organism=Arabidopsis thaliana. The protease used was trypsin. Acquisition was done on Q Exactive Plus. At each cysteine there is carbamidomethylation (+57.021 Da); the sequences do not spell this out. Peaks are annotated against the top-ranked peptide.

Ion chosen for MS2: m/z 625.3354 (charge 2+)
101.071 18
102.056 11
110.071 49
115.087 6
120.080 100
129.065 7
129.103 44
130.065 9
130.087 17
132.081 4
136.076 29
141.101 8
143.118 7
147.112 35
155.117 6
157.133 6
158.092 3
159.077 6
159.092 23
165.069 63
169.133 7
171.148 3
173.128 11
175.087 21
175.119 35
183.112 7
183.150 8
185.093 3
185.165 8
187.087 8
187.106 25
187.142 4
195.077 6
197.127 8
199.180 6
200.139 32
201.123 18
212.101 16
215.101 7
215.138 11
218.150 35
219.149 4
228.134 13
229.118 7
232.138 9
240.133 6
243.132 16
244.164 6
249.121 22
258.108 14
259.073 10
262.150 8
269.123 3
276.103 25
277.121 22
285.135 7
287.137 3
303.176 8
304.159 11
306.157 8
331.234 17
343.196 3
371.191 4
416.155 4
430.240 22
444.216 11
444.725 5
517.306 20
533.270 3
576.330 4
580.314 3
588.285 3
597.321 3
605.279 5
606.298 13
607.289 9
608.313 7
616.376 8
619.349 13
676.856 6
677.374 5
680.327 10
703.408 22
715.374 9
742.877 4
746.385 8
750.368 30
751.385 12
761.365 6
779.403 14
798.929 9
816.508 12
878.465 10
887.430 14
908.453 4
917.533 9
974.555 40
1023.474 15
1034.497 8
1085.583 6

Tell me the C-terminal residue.
Residue: lysine (K).

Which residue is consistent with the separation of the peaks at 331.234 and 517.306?
Gap 186.072: tryptophan (W), residue mass 186.079.

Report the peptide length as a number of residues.
11 residues.

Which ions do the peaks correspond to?
Q immonium 101.071, y1-H2O 129.103, y1-NH3 130.087, y1 147.112, W immonium 159.092, y2-H2O 200.139, y2-NH3 201.123, b2-CH4SO 212.101, y2 218.150, b2-NH3 259.073, b3-CH4SO 269.123, b2 276.103, y3 331.234, b4-H2O 416.155, y4 517.306, y5 616.376, y6 703.408, y7 816.508, y8 917.533, y9 974.555, y10-NH3 1085.583

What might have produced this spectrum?
M(+15.99)QGTLSVWLAK (0.99)

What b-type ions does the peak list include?
b2.

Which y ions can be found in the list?
y1, y2, y3, y4, y5, y6, y7, y8 and y9.

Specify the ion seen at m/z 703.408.
It is y6 at m/z 703.408: the last 6 residues (SVWLAK), charge 1+.

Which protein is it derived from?
NAD(P)H-quinone oxidoreductase subunit J, chloroplastic (ndhJ, P56754), residues 1 to 11.